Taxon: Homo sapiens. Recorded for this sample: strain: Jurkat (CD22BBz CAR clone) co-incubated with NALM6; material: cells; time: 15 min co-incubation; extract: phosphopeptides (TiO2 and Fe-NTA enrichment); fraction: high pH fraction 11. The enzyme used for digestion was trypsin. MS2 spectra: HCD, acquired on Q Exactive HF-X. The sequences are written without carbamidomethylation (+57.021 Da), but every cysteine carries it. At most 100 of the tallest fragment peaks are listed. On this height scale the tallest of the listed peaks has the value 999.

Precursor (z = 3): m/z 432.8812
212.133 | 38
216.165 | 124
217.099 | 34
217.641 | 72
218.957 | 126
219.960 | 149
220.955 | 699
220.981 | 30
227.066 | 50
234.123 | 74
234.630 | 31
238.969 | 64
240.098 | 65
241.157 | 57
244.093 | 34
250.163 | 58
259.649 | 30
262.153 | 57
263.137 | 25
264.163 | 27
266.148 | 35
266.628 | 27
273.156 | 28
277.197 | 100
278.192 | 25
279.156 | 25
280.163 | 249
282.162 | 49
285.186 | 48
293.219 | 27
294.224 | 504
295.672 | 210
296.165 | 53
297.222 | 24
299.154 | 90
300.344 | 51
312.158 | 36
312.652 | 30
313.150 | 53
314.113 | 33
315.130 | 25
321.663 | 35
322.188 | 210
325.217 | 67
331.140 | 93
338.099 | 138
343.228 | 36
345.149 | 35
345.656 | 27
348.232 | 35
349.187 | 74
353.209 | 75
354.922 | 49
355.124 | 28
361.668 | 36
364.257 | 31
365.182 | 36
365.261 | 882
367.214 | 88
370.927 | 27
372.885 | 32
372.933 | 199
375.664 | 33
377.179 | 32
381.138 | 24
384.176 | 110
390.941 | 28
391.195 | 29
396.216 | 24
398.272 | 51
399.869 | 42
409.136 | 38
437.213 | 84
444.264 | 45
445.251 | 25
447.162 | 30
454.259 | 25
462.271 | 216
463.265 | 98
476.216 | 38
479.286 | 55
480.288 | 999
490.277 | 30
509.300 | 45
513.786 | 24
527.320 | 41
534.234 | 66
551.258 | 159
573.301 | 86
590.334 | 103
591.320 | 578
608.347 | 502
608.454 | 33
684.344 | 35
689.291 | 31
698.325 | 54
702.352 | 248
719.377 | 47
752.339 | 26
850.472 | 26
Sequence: M(ox)K(+4)S(ph)LEQDALR(+6) (prob. 0.99)
PTMs: oxidation on M1, a SILAC label on K2, phosphorylation on S3 and a heavy SILAC label on R10 | Calculated monoisotopic mass: 1295.6190 Da | Precursor mass error: +2.1 ppm | Protein match: Protein scribble homolog (SCRIB, Q14160) | Precursor neutral mass: 1295.622 Da | Order not fixed by the main ion series: M1-K2, L4-E5, L9-R10
Peak assignments: 294.224 y2, 365.261 y3, 480.288 y4, 608.347 y5, 850.472 y7, 280.163 b2, 447.162 b3, 689.291 b5, 345.149 b5²⁺, 277.197 y2-NH3, 348.232 y3-NH3, 463.265 y4-NH3, 590.334 y5-H2O, 295.672 y5-H2O²⁺, 216.165 b2-CH4SO, 262.153 b2-H2O, 263.137 b2-NH3, 349.187 b3-H3PO4, 462.271 b4-H3PO4, 719.377 b6-H3PO4, 244.093 int QD, 315.130 int QDA